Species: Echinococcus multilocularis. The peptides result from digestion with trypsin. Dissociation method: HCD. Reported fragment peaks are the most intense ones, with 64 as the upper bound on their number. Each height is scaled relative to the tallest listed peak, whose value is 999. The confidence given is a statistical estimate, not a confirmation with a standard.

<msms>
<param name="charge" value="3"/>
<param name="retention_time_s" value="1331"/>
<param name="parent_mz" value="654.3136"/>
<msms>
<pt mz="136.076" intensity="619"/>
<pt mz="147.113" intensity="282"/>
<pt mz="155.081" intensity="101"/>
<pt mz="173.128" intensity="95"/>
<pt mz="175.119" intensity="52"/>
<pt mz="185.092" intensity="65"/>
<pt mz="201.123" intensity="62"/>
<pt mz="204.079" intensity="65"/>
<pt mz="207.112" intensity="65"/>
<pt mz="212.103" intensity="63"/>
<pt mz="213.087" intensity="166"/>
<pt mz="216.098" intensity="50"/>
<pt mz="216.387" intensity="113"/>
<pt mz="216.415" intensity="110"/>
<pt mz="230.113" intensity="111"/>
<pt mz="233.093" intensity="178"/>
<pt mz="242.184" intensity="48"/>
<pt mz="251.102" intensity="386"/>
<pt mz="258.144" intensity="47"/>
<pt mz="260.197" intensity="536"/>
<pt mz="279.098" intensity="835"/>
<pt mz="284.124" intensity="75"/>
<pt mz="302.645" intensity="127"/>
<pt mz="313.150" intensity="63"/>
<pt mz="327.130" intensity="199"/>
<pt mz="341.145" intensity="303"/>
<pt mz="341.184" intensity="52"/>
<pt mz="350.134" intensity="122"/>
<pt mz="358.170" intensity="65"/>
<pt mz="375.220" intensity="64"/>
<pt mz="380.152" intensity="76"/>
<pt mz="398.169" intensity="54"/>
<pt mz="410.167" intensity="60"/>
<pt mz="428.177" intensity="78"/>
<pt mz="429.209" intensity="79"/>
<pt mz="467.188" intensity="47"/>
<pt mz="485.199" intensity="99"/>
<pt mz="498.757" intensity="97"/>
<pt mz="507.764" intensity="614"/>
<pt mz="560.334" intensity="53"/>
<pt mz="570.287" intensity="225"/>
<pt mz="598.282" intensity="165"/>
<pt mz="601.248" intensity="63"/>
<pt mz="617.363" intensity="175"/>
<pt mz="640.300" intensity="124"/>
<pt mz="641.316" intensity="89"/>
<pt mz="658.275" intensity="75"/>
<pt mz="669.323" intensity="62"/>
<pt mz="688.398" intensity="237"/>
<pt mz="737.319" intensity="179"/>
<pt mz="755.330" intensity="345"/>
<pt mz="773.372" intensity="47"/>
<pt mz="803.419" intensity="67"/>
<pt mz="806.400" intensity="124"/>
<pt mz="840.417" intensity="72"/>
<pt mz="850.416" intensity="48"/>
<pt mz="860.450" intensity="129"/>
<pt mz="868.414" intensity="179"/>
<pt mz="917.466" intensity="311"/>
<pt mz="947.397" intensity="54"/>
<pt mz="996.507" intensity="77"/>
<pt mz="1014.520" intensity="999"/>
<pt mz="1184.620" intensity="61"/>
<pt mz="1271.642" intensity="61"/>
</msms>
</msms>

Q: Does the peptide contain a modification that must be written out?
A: The answer is no.

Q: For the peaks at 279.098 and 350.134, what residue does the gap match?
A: The gap amounts to 71.036; the matching residue is alanine (A) at residue mass 71.037.

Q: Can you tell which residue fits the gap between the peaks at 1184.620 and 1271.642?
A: The residue matching the gap of 87.022 is serine (S), residue mass 87.032.

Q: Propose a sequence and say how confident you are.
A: YDAPDQSGLPGGDAGGKDIK
Reliability: 0.99

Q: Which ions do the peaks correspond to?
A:
1014.520,y11
279.098,b2
136.076,Y immonium
507.764,y11(2+)
260.197,y2
251.102,a2
917.466,y10
341.145,int. PDQ
147.113,y1
688.398,y7
327.130,int. PGGD
617.363,y6
213.087,int. PD
598.282,int. PDQSGL
860.450,y9
806.400,y17(2+)
350.134,b3
155.081,int. PG
485.199,int. PDQSG
498.757,y11-H2O(2+)
428.177,int. PDQS
996.507,y11-H2O
284.124,int. DAP
803.419,y8
358.170,int. GGKD
185.092,int. PD-CO
375.220,y3
212.103,int. PGG
1184.620,y13
1271.642,y14
398.169,int. PGGDA
947.397,b9
560.334,y5
216.098,int. QS
242.184,y2-H2O
258.144,int. SGL

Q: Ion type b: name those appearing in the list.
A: b2, b3 and b9.

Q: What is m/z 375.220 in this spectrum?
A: The signal at m/z 375.220 is annotated y3: the last 3 residues (DIK), charge 1+.